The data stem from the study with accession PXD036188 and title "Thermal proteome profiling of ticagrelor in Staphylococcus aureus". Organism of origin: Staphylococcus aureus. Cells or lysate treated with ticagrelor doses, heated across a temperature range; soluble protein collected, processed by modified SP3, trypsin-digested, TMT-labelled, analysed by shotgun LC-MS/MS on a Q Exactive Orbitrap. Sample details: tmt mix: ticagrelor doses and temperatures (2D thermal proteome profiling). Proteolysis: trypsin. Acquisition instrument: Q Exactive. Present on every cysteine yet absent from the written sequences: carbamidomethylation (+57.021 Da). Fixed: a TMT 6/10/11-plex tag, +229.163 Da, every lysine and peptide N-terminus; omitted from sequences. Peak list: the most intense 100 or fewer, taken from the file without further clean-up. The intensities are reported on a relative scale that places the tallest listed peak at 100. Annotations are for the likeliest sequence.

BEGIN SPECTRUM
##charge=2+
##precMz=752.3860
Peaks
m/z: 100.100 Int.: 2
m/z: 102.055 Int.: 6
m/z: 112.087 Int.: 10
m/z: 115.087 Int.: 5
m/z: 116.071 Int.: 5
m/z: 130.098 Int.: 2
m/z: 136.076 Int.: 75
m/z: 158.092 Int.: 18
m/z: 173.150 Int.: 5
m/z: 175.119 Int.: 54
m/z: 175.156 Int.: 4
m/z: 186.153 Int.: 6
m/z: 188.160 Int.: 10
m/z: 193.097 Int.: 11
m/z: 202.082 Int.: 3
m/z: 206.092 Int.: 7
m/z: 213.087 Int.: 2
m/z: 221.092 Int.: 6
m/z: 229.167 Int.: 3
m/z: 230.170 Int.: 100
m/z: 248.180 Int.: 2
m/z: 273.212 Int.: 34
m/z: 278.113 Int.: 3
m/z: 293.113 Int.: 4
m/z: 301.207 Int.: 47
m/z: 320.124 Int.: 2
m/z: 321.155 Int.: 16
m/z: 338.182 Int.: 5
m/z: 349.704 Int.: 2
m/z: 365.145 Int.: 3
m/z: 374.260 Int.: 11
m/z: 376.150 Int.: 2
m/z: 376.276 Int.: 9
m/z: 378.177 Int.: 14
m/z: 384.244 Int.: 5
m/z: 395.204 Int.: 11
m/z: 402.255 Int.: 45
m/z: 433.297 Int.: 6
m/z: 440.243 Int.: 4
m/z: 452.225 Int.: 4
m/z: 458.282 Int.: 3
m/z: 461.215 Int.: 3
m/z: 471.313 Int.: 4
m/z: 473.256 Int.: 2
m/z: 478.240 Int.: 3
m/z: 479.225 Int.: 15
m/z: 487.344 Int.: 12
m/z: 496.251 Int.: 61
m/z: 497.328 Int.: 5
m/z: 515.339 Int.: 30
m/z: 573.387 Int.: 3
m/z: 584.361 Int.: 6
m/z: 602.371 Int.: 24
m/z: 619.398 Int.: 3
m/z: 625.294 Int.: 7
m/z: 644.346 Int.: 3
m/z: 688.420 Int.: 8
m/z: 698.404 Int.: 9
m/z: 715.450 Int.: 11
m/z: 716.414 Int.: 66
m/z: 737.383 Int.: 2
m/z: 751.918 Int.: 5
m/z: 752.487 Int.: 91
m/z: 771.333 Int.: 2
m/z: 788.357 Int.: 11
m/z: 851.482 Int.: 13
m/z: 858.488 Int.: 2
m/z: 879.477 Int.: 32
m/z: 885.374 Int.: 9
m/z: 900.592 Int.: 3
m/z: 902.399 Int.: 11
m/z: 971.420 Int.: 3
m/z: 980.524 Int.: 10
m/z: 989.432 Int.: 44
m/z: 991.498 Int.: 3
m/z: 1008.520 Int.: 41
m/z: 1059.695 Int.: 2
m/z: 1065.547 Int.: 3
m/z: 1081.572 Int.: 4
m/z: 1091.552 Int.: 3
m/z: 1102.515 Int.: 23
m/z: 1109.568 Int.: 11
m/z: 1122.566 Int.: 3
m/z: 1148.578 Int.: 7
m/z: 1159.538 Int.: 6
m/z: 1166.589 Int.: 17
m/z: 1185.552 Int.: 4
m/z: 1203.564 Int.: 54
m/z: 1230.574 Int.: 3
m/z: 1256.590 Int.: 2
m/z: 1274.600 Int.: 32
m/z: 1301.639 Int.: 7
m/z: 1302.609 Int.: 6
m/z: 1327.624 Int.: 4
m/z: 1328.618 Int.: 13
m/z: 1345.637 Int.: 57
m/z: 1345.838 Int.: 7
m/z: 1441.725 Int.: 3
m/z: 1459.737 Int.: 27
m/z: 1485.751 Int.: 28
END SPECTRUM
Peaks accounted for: y1 +R 175.119 | y2 +Y 338.182 | y3 +G 395.204 | y4 +T 496.251 | y5 +E 625.294 | y6 +Y 788.357 | y7 +N 902.399 | y8 +S 989.432 | y9 +I 1102.515 | y10 +T 1203.564 | b1 +A 301.207 | b2 +T 402.255 | b3 +I 515.339 | b4 +S 602.371 | b5 +N 716.414 | b6 +Y 879.477 | b7 +E 1008.520 | b8 +T 1109.568 | b9 +G 1166.589 | y1-NH3 158.092 | y2-NH3 321.155 | y3-NH3 378.177 | y4-H2O 478.240 | y4-NH3 479.225 | y6-NH3 771.333 | y7-NH3 885.374 | y8-H2O 971.420 | y10-H2O 1185.552 | b2-H2O 384.244 | b3-H2O 497.328 | b4-H2O 584.361 | b5-H2O 698.404 | b7-NH3 991.498 | b8-H2O 1091.552 | b9-H2O 1148.578 | a1 273.212 | a2 374.260 | a3 487.344 | a5 688.420 | a6 851.482 | a7 980.524 | a8 1081.572 | int(GY-CO) 193.097 | int(SN) 202.082 | int(GY) 221.092 | int(NY) 278.113 | int(YE) 293.113 | int(SNY) 365.145 | E immonium 102.055 | R-NH3 immonium 112.087 | Y immonium 136.076 | cleaved tag 230.170
Peptide: ATISNYETGYR
Match confidence: almost certain
Calculated monoisotopic mass: 1502.7568 Da
Precursor error: +0.4 ppm
Matched intensity: 71%
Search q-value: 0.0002
Observed mass: 1502.757 Da
Order taken from the database: none